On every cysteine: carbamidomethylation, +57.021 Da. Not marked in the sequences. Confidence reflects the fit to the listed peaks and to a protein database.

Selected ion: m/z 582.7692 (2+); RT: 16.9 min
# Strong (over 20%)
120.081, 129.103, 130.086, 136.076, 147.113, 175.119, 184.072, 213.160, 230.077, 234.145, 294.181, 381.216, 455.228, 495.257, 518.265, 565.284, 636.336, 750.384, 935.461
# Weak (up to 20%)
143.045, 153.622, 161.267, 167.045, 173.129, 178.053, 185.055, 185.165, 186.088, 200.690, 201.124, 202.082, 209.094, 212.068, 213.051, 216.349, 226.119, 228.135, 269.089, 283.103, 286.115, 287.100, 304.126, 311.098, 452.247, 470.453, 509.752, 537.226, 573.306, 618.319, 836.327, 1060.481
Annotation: y1 +K 147.113 | y2 +F 294.181 | y3 +S 381.216 | y4 +A 452.247 | y6 +PS 636.336 | y7 +N 750.384 | y9 +GQ 935.461 | b2 +ND 230.077 | b3 +G 287.100 | y1-H2O 129.103 | y1-NH3 130.086 | y6-H2O 618.319 | b2-H2O 212.068 | b2-NH3 213.051 | b3-H2O 269.089 | a2 202.082 | int(GQ) 186.088 | Imm-F 120.081
Leading candidate: NDGQNPSASFK (prob. 99%)
PTMs: none | Chemical formula: C48H73N15O19 | Explained intensity: 53% | Precursor neutral mass: 1163.524 Da | Residues the ladder does not order: N1-D2, P6-S7

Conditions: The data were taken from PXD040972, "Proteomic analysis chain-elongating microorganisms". The digesting enzyme was trypsin. The fragmentation method was HCD, and the measurements were made on Q Exactive.